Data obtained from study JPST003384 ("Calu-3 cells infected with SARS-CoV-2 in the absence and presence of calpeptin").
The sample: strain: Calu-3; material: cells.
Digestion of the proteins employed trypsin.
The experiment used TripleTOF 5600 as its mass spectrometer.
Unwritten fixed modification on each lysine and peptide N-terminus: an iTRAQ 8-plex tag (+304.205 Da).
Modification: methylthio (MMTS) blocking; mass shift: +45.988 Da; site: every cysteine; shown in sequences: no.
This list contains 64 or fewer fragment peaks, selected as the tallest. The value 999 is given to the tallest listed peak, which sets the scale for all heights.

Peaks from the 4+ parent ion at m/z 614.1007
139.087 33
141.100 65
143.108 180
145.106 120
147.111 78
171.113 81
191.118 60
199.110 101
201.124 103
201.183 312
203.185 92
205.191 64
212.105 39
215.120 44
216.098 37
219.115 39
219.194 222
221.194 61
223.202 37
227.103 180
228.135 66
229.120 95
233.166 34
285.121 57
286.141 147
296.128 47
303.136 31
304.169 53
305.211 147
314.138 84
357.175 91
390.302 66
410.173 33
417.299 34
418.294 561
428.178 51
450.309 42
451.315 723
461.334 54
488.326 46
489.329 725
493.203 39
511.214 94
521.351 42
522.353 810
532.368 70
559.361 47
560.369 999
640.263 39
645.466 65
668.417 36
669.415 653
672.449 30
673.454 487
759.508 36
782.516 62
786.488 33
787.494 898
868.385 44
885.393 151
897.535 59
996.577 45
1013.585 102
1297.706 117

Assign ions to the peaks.
451.315 -> y1 +K | 522.353 -> y2 +A | 669.415 -> y3 +F | 782.516 -> y4 +I | 897.535 -> y5 +D | 418.294 -> b1 +L | 489.329 -> b2 +A | 560.369 -> b3 +A | 673.454 -> b4 +L | 787.494 -> b5 +N | 1013.585 -> b7 +PE | 996.577 -> b7-NH3 | 1297.706 -> b10-H2O | 390.302 -> a1 | 461.334 -> a2 | 532.368 -> a3 | 171.113 -> int. GL | 216.098 -> int. NT | 227.103 -> int. PE | 228.135 -> int. LN | 286.141 -> int. GLD | 357.175 -> int. AGLD | 428.178 -> int. NPES | 305.211 -> tag ion

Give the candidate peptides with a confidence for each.
LAALNPESNTAGLDIFAK, 0.99

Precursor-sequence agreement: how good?
-2.0 ppm, based on a calculated m/z of 614.1020.

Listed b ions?
b1, b2, b3, b4, b5 and b7.